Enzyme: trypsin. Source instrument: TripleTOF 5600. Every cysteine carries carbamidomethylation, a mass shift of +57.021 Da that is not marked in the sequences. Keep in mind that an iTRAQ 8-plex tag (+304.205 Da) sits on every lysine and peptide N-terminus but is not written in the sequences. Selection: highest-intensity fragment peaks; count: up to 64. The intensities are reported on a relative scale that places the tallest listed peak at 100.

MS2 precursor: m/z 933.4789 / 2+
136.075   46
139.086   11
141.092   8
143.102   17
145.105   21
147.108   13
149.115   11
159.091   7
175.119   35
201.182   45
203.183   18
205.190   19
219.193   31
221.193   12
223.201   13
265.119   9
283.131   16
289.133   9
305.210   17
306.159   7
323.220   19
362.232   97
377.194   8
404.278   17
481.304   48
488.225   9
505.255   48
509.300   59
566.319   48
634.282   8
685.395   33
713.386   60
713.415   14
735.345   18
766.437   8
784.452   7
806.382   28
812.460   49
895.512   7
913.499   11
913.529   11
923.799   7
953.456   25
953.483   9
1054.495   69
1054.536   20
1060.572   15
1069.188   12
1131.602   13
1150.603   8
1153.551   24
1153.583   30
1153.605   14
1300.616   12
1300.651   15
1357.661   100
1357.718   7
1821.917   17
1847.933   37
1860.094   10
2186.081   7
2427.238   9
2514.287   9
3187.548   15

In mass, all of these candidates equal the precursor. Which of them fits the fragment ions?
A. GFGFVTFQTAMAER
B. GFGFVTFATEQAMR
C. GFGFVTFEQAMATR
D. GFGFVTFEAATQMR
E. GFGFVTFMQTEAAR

Select B (GFGFVTFATEQAMR).

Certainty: 0.99
Labelled peaks: y1+ 175.119, y2-NH3+ 289.133, whole tag 305.210, y2+ 306.159, b1+ 362.232, y3+ 377.194, a2+ 481.304, y4-NH3+ 488.225, y4+ 505.255, b2+ 509.300, b3+ 566.319, a4+ 685.395, b4+ 713.386, y6+ 735.345, y7+ 806.382, b5+ 812.460, b6-H2O+ 895.512, b6+ 913.499, y8+ 953.456, y9+ 1054.495, b7+ 1060.572, b8+ 1131.602, y10+ 1153.583, y11+ 1300.651, y12+ 1357.661